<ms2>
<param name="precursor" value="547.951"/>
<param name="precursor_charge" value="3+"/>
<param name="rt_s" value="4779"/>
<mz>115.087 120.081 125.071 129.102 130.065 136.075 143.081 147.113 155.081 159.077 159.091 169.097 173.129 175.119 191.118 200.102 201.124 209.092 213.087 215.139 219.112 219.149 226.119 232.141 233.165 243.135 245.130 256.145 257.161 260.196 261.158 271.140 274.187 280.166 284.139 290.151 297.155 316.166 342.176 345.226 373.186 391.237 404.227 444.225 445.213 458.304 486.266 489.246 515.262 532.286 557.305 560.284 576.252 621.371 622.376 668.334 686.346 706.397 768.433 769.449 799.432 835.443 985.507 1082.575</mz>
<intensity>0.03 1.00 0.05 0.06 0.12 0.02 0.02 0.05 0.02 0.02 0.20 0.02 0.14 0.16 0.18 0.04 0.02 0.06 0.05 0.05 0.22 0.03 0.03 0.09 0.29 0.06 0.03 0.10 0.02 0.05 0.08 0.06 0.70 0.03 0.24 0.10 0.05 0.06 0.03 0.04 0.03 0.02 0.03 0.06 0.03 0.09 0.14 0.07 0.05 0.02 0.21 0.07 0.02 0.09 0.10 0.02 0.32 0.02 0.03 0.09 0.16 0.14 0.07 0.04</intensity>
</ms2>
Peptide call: FAAAAGAPWLEAPDVR - almost certain
Matched intensity: 68%
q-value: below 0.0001
Labelled peaks: y1 (175.119), y2 (274.187), y4 (486.266), y5 (557.305), y6 (686.346), y7 (799.432), y8 (985.507), b2 (219.112), b3 (290.151), b6 (489.246), b7 (560.284), y2-NH3 (257.161), y6-H2O (668.334), a2 (191.118), a7 (532.286), internal-AA-CO (115.087), internal-AA (143.081), internal-AP (169.097), internal-AAG (200.102), internal-PD (213.087), internal-LE-CO (215.139), internal-GAP (226.119), internal-LE (243.135), internal-PW-CO (256.145), internal-AAAG (271.140), internal-PW (284.139), internal-AGAP (297.155), Imm-F (120.081), Imm-W (159.091)

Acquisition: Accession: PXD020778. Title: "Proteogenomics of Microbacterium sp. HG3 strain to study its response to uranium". The sample under study is from Microbacterium sp. The sample: strain: HG3. Protein digestion was performed with trypsin. The data come from Q Exactive HF.